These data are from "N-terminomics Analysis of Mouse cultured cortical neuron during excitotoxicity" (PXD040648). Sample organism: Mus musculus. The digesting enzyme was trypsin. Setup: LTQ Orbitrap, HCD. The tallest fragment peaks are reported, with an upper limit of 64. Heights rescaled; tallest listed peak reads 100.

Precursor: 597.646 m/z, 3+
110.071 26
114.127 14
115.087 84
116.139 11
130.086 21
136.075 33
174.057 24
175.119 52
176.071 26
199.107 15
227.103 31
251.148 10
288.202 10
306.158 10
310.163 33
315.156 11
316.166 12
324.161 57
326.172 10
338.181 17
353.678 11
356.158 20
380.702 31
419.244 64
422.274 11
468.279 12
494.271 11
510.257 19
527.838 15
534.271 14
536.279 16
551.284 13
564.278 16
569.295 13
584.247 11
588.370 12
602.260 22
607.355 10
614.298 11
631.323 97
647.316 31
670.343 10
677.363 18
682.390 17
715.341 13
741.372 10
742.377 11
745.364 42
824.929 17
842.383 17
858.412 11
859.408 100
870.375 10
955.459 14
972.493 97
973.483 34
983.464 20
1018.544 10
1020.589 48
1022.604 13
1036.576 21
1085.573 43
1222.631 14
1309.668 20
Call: [Dimethyl]-NPEISHLLNNPDIMR
Conf.: good, 90%
Mods: dimethylation on the N-terminus
Formula: C77H127N23O24S
Monoisotopic mass: 1789.9145 Da
Explained intensity: 56%
Observed mass: 1789.916 Da
Annotated peaks:
110.071 26 H immonium
114.127 14 none
115.087 84 a1
116.139 11 none
130.086 21 none
136.075 33 none
174.057 24 none
175.119 52 y1
176.071 26 none
199.107 15 int(PE-CO)
227.103 31 int(PE)
251.148 10 int(HL)
288.202 10 none
306.158 10 y2
310.163 33 none
315.156 11 none
316.166 12 y5++
324.161 57 none
326.172 10 int(PDI)
338.181 17 int(ISH)
353.678 11 b6++
356.158 20 none
380.702 31 none
419.244 64 y3
422.274 11 none
468.279 12 none
494.271 11 none
510.257 19 none
527.838 15 none
534.271 14 y4
536.279 16 none
551.284 13 b5-H2O
564.278 16 int(PEISH)
569.295 13 b5
584.247 11 none
588.370 12 none
602.260 22 none
607.355 10 none
614.298 11 y5-NH3
631.323 97 y5
647.316 31 none
670.343 10 none
677.363 18 int(PEISHL)
682.390 17 none
715.341 13 none
741.372 10 none
742.377 11 none
745.364 42 y6
824.929 17 y14++
842.383 17 y7-NH3
858.412 11 none
859.408 100 y7
870.375 10 none
955.459 14 y8-NH3
972.493 97 y8
973.483 34 none
983.464 20 none
1018.544 10 none
1020.589 48 none
1022.604 13 none
1036.576 21 none
1085.573 43 y9
1222.631 14 y10
1309.668 20 y11